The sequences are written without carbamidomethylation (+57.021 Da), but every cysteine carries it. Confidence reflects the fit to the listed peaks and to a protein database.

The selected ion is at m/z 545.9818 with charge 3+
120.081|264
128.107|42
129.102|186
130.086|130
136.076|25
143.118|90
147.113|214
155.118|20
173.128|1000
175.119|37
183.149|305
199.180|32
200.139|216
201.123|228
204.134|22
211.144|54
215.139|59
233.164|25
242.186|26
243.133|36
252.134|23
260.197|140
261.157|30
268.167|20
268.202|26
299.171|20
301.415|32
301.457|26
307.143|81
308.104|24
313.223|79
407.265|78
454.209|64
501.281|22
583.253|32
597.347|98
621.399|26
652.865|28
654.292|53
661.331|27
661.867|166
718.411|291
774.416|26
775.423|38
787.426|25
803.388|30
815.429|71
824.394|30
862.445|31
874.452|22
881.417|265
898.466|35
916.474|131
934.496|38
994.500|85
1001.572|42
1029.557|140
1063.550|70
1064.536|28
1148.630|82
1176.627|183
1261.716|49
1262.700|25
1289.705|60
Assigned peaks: 173.128 (a2), 718.411 (y12^2), 120.081 (F immonium), 201.123 (b2), 147.113 (y1), 129.102 (y1-18), 661.867 (y11^2), 260.197 (y2), 130.086 (y1-17), 597.347 (y10^2), 407.265 (y3), 215.139 (int(TI)), 243.133 (int(LE)), 261.157 (int(IF)), 652.865 (y11-18^2), 621.399 (y5), 242.186 (y2-18), 233.164 (int(IF-28)), 204.134 (y3^2)
Ranked matches:
  SLLESLRTDTIFLK: 99%
Mods: none
Molecular formula: C74H126N18O23
Precursor error: -0.5 ppm
Backbone bonds with an ion: 7 of 13
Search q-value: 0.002
Protein: Amine oxidase (LOC100147151, F7CWC8)
Residues the ladder does not order: S1-L2, S5-D9, T10-I11

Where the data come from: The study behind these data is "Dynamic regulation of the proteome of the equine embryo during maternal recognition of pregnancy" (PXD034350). Sampled organism(s): Equus caballus. Experimental condition: material: embryo (conceptus). The digest was prepared with trypsin. Fragment spectra were generated by HCD and measured on Q Exactive HF.